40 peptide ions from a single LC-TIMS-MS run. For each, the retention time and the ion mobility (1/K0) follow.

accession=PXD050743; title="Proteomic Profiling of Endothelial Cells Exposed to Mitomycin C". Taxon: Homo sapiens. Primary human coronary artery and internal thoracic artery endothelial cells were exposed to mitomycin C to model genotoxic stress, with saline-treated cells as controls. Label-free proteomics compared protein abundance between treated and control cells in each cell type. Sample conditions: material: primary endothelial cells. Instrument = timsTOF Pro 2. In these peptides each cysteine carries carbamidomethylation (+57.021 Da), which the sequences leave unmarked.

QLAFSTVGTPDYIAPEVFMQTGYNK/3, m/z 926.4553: 58.9 min, 1/K0 1.149
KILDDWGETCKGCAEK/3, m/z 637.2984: 17.2 min, 1/K0 0.906
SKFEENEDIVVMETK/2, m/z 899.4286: 26.2 min, 1/K0 1.131
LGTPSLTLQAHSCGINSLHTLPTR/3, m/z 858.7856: 36.5 min, 1/K0 1.129
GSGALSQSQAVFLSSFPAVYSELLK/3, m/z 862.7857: 62.3 min, 1/K0 1.145
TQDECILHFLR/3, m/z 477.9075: 40.6 min, 1/K0 0.791
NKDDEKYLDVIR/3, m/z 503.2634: 21.5 min, 1/K0 0.782
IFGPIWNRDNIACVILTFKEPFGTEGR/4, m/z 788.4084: 61.1 min, 1/K0 1.027
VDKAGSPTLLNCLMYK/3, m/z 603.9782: 41.2 min, 1/K0 0.811
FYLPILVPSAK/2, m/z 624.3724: 58.4 min, 1/K0 0.943
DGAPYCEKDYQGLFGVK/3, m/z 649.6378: 36.2 min, 1/K0 0.864
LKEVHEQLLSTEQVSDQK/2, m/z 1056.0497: 18.2 min, 1/K0 1.226
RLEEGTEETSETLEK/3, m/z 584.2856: 11.9 min, 1/K0 0.886
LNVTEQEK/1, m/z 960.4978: 7.3 min, 1/K0 1.071
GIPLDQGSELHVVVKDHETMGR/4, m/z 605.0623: 28.9 min, 1/K0 0.906
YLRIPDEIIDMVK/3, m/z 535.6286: 54.9 min, 1/K0 0.818
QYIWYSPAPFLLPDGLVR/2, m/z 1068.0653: 62.4 min, 1/K0 1.248
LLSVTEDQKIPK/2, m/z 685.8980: 21.3 min, 1/K0 1.048
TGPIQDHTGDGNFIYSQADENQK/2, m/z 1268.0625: 23.6 min, 1/K0 1.273
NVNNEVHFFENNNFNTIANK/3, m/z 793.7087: 38.5 min, 1/K0 0.938
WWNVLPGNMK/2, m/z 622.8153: 48.2 min, 1/K0 0.920
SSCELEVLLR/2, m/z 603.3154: 40.7 min, 1/K0 0.921
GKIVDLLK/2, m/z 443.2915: 22.3 min, 1/K0 0.810
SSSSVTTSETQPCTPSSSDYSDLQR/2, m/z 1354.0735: 19.6 min, 1/K0 1.281
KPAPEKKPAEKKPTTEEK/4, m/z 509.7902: 5.1 min, 1/K0 0.852
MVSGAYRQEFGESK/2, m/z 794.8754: 14.5 min, 1/K0 1.080
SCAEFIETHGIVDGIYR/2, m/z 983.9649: 39.2 min, 1/K0 1.221
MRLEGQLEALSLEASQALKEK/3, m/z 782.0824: 52.9 min, 1/K0 1.075
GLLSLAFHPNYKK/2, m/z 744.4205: 34.6 min, 1/K0 1.103
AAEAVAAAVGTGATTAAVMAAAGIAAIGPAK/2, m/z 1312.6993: 61.9 min, 1/K0 1.434
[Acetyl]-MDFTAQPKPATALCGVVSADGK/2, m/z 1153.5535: 47.3 min, 1/K0 1.312
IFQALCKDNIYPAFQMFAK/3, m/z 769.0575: 55.8 min, 1/K0 1.038
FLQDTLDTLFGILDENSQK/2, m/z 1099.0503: 63.5 min, 1/K0 1.247
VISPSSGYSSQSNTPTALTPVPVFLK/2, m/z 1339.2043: 54.9 min, 1/K0 1.363
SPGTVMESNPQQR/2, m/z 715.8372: 10.4 min, 1/K0 0.978
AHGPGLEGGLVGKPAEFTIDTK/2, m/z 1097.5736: 34.2 min, 1/K0 1.264
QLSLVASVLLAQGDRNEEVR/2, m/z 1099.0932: 51.8 min, 1/K0 1.360
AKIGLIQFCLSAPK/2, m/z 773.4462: 47.3 min, 1/K0 1.100
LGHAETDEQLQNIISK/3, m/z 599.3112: 26.9 min, 1/K0 0.818
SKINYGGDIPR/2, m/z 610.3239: 14.6 min, 1/K0 0.970